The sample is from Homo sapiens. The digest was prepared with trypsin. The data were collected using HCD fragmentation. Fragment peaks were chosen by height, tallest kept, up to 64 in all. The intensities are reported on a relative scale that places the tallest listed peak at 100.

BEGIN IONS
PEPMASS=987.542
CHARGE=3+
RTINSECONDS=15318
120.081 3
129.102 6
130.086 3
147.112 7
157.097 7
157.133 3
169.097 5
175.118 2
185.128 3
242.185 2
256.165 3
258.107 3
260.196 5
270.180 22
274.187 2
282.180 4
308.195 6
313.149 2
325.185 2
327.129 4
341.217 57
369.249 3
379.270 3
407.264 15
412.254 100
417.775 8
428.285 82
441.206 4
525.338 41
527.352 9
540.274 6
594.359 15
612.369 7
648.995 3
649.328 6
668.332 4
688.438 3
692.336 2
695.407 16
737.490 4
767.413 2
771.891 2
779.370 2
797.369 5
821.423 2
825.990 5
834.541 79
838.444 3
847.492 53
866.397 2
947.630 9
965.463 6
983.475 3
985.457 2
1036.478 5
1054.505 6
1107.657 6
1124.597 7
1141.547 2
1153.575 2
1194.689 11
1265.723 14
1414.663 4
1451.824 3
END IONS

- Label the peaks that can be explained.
  147.112 is y1 +K | 260.196 is y2 +I | 428.285 is y4 +PA | 527.352 is y5 +V | 737.490 is y7 +PL | 369.249 is y7++ | 834.541 is y8 +P | 417.775 is y8++ | 947.630 is y9 +L | 1107.657 is y10 +C[Carbamidomethyl] | 1194.689 is y11 +S | 1265.723 is y12 +A | 1451.824 is y14 +SV | 1124.597 is y21++ | 157.097 is b1 +[Carbamyl]-L | 270.180 is b2 +I | 341.217 is b3 +A | 412.254 is b4 +A | 525.338 is b5 +L | 612.369 is b6 +S | 130.086 is y1-NH3 | 594.359 is b6-H2O | 695.407 is b7-H2O | 129.102 is a1 | 242.185 is a2 | 157.133 is internal-IA-CO | 169.097 is internal-PA | 185.128 is internal-IA | 256.165 is internal-IAA | 258.107 is internal-QE | 282.180 is internal-PAI | 308.195 is internal-LPP | 313.149 is internal-PSQ | 407.264 is internal-PPLV | 441.206 is internal-PSQQ | 540.274 is internal-PSQQV | 668.332 is internal-PSQQVQ

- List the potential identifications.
  [Carbamyl]-LIAALSTPSQQVQESVASC[Carbamidomethyl]LPPLVPAIK
Probability: 99%
Competing matches: none in contention

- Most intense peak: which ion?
  The signal at m/z 412.254 is annotated b4: the first 4 residues (LIAA), charge 1+.

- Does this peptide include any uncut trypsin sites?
  Missed cleavages: none.